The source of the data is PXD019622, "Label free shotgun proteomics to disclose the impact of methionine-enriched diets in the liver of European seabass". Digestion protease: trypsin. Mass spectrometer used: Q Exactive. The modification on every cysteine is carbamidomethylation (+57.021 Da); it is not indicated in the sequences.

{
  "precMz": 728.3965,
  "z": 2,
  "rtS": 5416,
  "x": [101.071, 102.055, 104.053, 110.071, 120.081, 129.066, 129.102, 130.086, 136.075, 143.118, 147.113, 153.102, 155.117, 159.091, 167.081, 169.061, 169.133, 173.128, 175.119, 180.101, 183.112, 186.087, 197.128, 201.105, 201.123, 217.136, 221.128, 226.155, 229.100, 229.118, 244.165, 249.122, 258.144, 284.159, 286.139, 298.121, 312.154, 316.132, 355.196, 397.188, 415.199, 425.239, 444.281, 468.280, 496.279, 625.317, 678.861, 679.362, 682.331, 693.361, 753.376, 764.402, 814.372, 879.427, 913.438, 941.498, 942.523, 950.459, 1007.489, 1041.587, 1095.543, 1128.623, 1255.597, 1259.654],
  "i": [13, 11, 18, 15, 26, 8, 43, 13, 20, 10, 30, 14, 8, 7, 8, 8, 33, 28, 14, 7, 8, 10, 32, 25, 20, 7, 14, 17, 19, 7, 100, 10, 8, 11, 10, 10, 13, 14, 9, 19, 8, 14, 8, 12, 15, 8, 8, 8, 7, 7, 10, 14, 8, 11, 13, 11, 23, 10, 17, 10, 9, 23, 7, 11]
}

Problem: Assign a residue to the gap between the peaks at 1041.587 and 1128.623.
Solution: Taking the difference yields 87.036, in agreement with serine (S), residue mass 87.032.

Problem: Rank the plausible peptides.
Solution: VPMSVGNLDVTVPK, confident, 99%

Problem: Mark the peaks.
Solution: Imm-M (104.053) | y1-H2O (129.102) | y1-NH3 (130.086) | y1 (147.113) | a2 (169.133) | b2 (197.128) | y2-H2O (226.155) | y2 (244.165) | int(PMS-H2O) (298.121) | int(PMS) (316.132) | b4-H2O (397.188) | b4 (415.199) | y4 (444.281) | y13++ (678.861) | y13++ isotope (679.362) | b9 (913.438) | y9 (942.523) | y10 (1041.587) | b11-H2O (1095.543) | y11 (1128.623) | y12 (1259.654)

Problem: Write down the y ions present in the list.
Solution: y1, y2, y4, y9, y10, y11, y12 and y13.

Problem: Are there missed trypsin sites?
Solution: Missed sites: 0.

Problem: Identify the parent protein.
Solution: PDZ domain-containing protein (A0A8P4KK15), residues 556 to 569.